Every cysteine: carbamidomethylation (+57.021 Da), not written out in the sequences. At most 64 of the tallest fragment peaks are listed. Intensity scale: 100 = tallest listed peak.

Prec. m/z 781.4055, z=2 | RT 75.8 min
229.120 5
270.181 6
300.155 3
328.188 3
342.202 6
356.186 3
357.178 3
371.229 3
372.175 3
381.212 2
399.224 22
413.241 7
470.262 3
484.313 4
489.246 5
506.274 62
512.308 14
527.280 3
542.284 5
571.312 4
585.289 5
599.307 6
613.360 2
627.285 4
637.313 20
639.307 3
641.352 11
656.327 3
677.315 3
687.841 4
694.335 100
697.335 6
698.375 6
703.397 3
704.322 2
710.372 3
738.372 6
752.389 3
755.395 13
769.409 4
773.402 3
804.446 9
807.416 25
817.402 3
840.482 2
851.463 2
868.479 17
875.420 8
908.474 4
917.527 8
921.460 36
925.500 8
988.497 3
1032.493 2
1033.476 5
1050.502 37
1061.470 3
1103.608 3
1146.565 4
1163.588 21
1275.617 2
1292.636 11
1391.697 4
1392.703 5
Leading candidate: AVVELENIGMPFSR (confidence 99%)
Modified residues: none | Calculated monoisotopic mass: 1560.7970 Da | Mass error: -0.4 ppm | Intensity explained: 81% | Cleavages seen: 9 of 13
Peak assignments:
229.120: internal VE
270.181: b3
328.188: internal VVE
342.202: internal VEL
357.178: internal LEN
371.229: a4
372.175: internal ELE
381.212: b4-H2O
399.224: b4
470.262: internal LENI
484.313: a5
489.246: y4-NH3
506.274: y4
512.308: b5
613.360: a6
637.313: y5
641.352: b6
677.315: y6-NH3
687.841: y12-NH3++
694.335: y6
738.372: b7-NH3
755.395: b7
807.416: y7
840.482: a8
868.479: b8
908.474: b9-NH3
921.460: y8
925.500: b9
1032.493: y9-H2O
1033.476: y9-NH3
1050.502: y9
1146.565: y10-NH3
1163.588: y10
1275.617: y11-NH3
1292.636: y11
1391.697: y12
1392.703: y12 isotope

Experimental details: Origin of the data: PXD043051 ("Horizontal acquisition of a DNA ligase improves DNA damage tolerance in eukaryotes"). The sample is from Adineta vaga. Sample details: material: whole animal soluble protein extract. Protein digestion was performed with trypsin. Run on timsTOF Pro.